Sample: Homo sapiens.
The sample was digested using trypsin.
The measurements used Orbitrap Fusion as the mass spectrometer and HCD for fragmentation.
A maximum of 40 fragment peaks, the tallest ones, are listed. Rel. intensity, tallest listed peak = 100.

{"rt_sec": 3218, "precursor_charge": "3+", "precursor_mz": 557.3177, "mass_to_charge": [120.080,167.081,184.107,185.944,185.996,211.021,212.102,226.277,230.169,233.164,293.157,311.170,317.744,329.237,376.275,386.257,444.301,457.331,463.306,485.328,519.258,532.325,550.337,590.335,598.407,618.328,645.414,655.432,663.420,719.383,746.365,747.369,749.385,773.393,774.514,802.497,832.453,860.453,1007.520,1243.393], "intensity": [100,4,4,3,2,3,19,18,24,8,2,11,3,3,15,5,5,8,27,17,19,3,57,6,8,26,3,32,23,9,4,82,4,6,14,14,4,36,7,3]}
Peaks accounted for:
| m/z | ion |
|---|---|
| 376.275 | y1 +K[TMT6plex] |
| 463.306 | y2 +S |
| 550.337 | y3 +S |
| 663.420 | y4 +L |
| 519.258 | b3 +[TMT6plex]-DSS |
| 618.328 | b4 +V |
| 747.369 | b5 +E |
| 860.453 | b6 +L |
| 1007.520 | b7 +F |
| 532.325 | y3-H2O |
| 645.414 | y4-H2O |
| 590.335 | a4 |
| 832.453 | a6 |
| 120.080 | F immonium |
| 230.169 | whole tag |
Best match: [TMT6plex]-DSSVELFLSSK[TMT6plex]
Probability correct: 0.99
Close rivals: none in contention
Modified residues: a TMT 6/10/11-plex tag on the N-terminus and a TMT 6/10/11-plex tag on K11; Chemical formula: C69[13C]8H126N14[15N]2O24; Intensity explained: 67%; Backbone bonds with an ion: 8 of 10; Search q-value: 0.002; Taxon: Homo sapiens; Precursor neutral mass: 1668.931 Da; Order taken from the database: D1-S3